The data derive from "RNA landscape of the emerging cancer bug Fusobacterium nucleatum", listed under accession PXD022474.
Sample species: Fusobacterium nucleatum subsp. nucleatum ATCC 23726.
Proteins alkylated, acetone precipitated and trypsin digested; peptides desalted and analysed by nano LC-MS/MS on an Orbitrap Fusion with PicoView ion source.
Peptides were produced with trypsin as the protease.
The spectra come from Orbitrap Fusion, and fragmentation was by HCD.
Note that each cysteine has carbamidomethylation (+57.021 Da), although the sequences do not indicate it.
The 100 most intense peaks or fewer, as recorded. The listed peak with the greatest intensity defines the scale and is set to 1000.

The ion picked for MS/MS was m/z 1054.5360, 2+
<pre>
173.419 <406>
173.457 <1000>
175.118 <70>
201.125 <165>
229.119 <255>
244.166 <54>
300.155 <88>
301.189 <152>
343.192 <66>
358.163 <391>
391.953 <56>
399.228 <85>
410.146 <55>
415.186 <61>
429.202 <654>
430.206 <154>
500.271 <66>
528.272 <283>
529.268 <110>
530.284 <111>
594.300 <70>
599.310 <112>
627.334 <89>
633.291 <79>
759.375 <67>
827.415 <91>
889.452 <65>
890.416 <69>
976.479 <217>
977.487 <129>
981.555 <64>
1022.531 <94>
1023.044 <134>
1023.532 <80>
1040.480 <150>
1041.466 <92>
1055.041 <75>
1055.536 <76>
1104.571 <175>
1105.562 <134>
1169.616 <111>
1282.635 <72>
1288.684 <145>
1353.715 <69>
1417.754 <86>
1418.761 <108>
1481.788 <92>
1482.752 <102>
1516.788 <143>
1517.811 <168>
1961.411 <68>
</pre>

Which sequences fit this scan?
{"DIEAVVEALKSEFM(ox)TQGPK": "99%"}

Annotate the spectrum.
201.13 -> a2, 229.12 -> b2, 244.17 -> y2, 300.16 -> int. EAV, 301.19 -> y3, 358.16 -> b3, 399.23 -> int. EAVV, 429.20 -> b4, 430.21 -> b4 iso1, 500.27 -> a5, 528.27 -> b5, 627.33 -> b6, 827.42 -> b8, 889.45 -> y8-CH4SO, 976.48 -> y9-CH4SO, 977.49 -> y9-CH4SO iso1, 1040.48 -> y9, 1104.57 -> y10-CH4SO

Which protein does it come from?
UDP-4-keto-6-deoxy-N-acetylglucosamine 4-aminotransferase (pseC, D5RFF7), residues 15 to 33.